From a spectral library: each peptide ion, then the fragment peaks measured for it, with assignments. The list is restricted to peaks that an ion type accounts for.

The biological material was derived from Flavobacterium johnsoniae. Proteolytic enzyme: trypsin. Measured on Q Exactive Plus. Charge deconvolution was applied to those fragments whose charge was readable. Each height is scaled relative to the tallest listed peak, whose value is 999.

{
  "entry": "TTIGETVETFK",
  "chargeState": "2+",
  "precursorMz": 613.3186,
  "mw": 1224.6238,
  "mz_array": [86.097,102.055,120.081,129.102,130.086,147.112,175.107,185.092,187.144,203.102,215.139,294.182,330.163,623.335,724.389,853.425,910.450,1023.535],
  "intensity_array": [999,59,222,340,283,164,189,159,135,285,72,69,101,77,148,86,633,210],
  "annotation": ["L/I immonium","E immonium","F immonium","y1-H2O","y1-NH3","y1","a2","b2-H2O","int(TI-CO)","b2","int(TI)","y2","int(ETV)","y5","y6","y7","y8","y9"]
}
Chance of being right: 99%

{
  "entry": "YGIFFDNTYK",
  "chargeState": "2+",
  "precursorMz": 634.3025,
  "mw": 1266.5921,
  "mz_array": [120.081,129.102,130.086,136.076,147.112,216.098,221.091,334.179,640.295,725.328,787.356,934.427],
  "intensity_array": [486,290,144,999,213,84,356,70,95,82,414,581],
  "annotation": ["F immonium","y1-H2O","y1-NH3","Y immonium","y1","int(NT)","b2","b3","y5","b6-H2O","y6","y7"]
}
Chance of being right: 99%